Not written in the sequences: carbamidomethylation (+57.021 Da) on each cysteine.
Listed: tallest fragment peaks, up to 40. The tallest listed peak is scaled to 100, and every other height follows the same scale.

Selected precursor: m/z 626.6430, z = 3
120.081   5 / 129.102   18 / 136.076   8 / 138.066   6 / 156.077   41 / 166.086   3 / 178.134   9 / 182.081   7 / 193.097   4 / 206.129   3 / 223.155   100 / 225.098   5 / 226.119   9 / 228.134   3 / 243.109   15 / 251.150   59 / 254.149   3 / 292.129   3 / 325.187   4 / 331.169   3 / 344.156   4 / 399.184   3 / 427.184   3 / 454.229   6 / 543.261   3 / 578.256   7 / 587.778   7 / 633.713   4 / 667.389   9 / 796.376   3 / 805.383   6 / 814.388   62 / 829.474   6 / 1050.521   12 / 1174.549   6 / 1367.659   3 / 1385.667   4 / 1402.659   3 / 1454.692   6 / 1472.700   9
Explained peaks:
120.081: F immonium
138.066: y1-18
156.077: y1
223.155: a2
225.098: y2-18
226.119: int(PQ)
228.134: int(QV)
243.109: y2
251.150: b2
325.187: int(PQV)
344.156: y3
454.229: int(PQVE)
543.261: y14^3+
578.256: y5
587.778: y10^2+
805.383: y14-18^2+
814.388: y14^2+
1174.549: y10
1402.659: y12
Likeliest peptide: HIPQVEPRDLDFSTSH (0.90)
Calculated mass: 1876.9068 Da
Error: +0.2 ppm
Explained intensity: 74%
Source protein: Small ribosomal subunit protein mS40 (MRPS18B, Q9Y676)
Organism: Homo sapiens
Cleavage: one end was not made by the enzyme

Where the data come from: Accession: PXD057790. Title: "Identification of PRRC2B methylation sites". Sample: Homo sapiens. The study asks whether arginines in the RG-rich regions of the human RNA-binding protein PRRC2B are methylated. HA-tagged PRRC2B was immunoprecipitated from transfected HEK 293T cells, digested with chymotrypsin and analysed by LC-MS/MS to map methylated arginines. Conditions of this sample: strain: HEK 293T; extract: chymotrypsin digest. Proteins were digested with chymotrypsin. For these measurements the instrument was Q Exactive and fragmentation was done by HCD.